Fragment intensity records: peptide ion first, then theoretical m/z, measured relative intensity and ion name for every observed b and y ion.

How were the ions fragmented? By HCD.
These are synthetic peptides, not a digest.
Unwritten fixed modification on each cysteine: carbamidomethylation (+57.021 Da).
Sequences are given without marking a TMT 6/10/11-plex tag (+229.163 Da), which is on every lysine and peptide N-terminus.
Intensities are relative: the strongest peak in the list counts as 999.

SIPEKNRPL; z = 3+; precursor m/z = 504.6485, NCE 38
132.102 = 10 y1
229.155 = 809 y2
317.202 = 519 b1
385.256 = 50 y3
428.782 = 370 y5++
430.286 = 999 b2
499.299 = 200 y4
507.323 = 539 b5++
527.339 = 10 b3
541.830 = 799 y7++
564.345 = 450 b6++
598.372 = 190 y8++
642.395 = 250 b7++
656.382 = 170 b4
856.557 = 20 y5
1082.652 = 150 y7
1127.682 = 10 b6

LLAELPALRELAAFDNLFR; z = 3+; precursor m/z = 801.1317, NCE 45
175.119 = 639 y1
322.187 = 120 y2
343.254 = 579 b1
435.271 = 70 y3
456.338 = 410 b2
527.375 = 410 b3
549.314 = 739 y4
603.892 = 40 b9++
656.418 = 999 b4
664.341 = 70 y5
668.414 = 40 b10++
724.956 = 50 b11++
732.902 = 10 y12++
760.474 = 100 b12++
769.502 = 519 b5
795.993 = 90 b13++
811.410 = 70 y6
816.946 = 30 y14++
866.555 = 40 b6
869.527 = 20 b14++
873.489 = 60 y15++
882.447 = 110 y7
927.040 = 150 b15++
937.592 = 120 b7
953.484 = 180 y8
973.528 = 20 y17++
984.062 = 40 b16++
1030.070 = 20 y18++
1066.568 = 140 y9
1195.611 = 120 y10

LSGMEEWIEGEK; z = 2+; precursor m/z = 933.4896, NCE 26
343.254 = 659 b1
376.276 = 719 y1
430.286 = 300 b2
487.308 = 160 b3
505.318 = 100 y2
562.340 = 999 y3
618.348 = 250 b4
691.382 = 569 y4
747.391 = 390 b5
804.466 = 360 y5
876.433 = 579 b6
990.546 = 450 y6
1062.513 = 330 b7
1119.588 = 250 y7
1175.597 = 310 b8
1304.639 = 440 b9
1361.661 = 50 b10
1379.671 = 60 y9
1436.693 = 140 y10
1490.703 = 220 b11
1523.725 = 360 y11

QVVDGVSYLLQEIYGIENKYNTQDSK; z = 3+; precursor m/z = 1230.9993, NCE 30
358.229 = 969 b1
376.276 = 350 y1
457.297 = 689 b2
463.308 = 979 y2
556.366 = 450 b3
578.335 = 180 y3
671.393 = 999 b4
706.393 = 130 y4
721.406 = 80 y8++
728.414 = 400 b5
778.428 = 190 y9++
807.441 = 160 y5
827.482 = 440 b6
842.949 = 120 y10++
899.491 = 40 y11++
914.514 = 370 b7
921.484 = 180 y6
928.002 = 160 y12++
1009.533 = 140 y13++
1066.075 = 120 y14++
1077.578 = 300 b8
1084.547 = 210 y7
1130.597 = 50 y15++
1190.662 = 280 b9
1194.626 = 40 y16++

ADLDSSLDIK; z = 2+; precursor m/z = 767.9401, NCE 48
301.207 = 350 b1
376.276 = 360 y1
416.234 = 999 b2
489.360 = 270 y2
529.318 = 90 b3
604.387 = 40 y3
644.345 = 370 b4
717.471 = 10 y4
731.377 = 80 b5
818.409 = 60 b6
891.535 = 10 y6
931.493 = 20 b7
1046.520 = 60 b8

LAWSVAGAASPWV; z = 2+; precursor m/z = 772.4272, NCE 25
304.166 = 120 y2
401.218 = 999 y3
414.291 = 30 b2
488.250 = 190 y4
600.371 = 20 b3
687.403 = 20 b4
786.471 = 90 b5
857.508 = 130 b6
914.530 = 80 b7
985.567 = 190 b8
1056.604 = 310 b9
1143.636 = 919 b10

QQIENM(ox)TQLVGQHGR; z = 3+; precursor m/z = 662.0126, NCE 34
175.119 = 92 y1
185.103 = 26 y3++
232.140 = 184 y2
277.643 = 92 y5++
327.178 = 145 y6++
358.229 = 105 b1
369.199 = 210 y3
383.720 = 53 y7++
447.749 = 13 y8++
486.287 = 342 b2
497.258 = 92 y4
498.273 = 66 y9++
554.279 = 999 y5
571.790 = 26 y10++
599.371 = 473 b3
628.812 = 13 y11++
653.348 = 959 y6
728.414 = 473 b4
766.432 = 552 y7
842.457 = 342 b5
894.490 = 210 y8
989.492 = 66 b6
995.538 = 158 y9
1090.540 = 39 b7
1218.599 = 26 b8

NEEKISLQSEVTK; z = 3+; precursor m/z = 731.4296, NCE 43
344.213 = 549 b1
376.276 = 979 y1
473.256 = 549 b2
477.323 = 999 y2
480.282 = 549 b4++
536.824 = 310 b5++
576.392 = 460 y3
580.340 = 719 b6++
602.298 = 609 b3
636.882 = 220 b7++
700.911 = 300 b8++
705.434 = 180 y4
744.427 = 130 b9++
792.466 = 380 y5
795.995 = 40 y10++
808.948 = 150 b10++
858.483 = 30 b11++
920.525 = 140 y6
959.556 = 150 b4
1033.609 = 60 y7
1072.640 = 80 b5
1120.641 = 120 y8
1159.672 = 60 b6
1233.725 = 40 y9
1272.756 = 40 b7